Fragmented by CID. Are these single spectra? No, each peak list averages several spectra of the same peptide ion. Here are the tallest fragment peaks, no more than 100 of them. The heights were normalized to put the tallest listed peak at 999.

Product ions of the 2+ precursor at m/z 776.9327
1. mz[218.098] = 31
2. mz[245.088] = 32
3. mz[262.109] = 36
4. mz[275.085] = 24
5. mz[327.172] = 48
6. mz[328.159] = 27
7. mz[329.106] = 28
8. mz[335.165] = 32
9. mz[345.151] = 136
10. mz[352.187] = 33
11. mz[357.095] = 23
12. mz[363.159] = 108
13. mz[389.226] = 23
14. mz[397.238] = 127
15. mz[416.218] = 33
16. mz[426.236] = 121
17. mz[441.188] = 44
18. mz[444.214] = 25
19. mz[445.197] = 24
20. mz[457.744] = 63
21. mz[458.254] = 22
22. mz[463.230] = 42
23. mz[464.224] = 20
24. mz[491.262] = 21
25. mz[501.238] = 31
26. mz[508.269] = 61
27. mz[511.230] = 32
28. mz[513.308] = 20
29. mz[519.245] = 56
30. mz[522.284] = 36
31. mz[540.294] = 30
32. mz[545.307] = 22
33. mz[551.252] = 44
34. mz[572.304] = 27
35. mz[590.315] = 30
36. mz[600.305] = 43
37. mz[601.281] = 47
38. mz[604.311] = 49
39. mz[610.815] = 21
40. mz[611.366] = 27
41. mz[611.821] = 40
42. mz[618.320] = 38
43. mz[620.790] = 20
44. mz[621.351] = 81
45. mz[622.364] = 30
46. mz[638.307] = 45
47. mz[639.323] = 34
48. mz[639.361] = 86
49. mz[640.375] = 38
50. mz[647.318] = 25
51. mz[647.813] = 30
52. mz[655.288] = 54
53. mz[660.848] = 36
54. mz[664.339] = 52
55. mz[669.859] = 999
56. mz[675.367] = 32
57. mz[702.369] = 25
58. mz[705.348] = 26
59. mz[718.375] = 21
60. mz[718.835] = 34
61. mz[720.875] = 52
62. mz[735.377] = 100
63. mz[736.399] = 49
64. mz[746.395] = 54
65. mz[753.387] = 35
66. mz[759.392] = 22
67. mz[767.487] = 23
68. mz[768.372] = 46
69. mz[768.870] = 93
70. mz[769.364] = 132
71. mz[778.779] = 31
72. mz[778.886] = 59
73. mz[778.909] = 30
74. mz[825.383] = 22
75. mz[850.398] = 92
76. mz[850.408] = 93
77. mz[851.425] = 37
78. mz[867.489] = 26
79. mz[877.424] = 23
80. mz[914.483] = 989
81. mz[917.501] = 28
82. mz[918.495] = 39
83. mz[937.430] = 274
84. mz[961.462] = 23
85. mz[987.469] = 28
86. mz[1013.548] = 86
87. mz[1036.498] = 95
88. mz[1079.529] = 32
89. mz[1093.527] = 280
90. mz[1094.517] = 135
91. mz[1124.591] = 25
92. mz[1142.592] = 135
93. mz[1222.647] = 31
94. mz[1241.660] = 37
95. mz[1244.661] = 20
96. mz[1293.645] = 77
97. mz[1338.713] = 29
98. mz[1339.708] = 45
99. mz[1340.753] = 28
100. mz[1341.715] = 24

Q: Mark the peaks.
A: 457.744 is y10^2+, 458.254 is y10^2+ iso1, 522.284 is b5-18, 540.294 is b5, 604.311 is y6, 611.366 is a6, 639.361 is b6, 640.375 is b6 iso1, 660.848 is y14-18^2+, 669.859 is y14^2+, 675.367 is y7, 736.399 is b7, 746.395 is y8, 914.483 is y10, 1013.548 is y11, 1124.591 is y12-18, 1142.592 is y12, 1241.660 is y13, 1293.645 is b14, 1338.713 is y14, 1339.708 is y14 iso1

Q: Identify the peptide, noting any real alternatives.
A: TIPVEVPAAASGAELK (99%)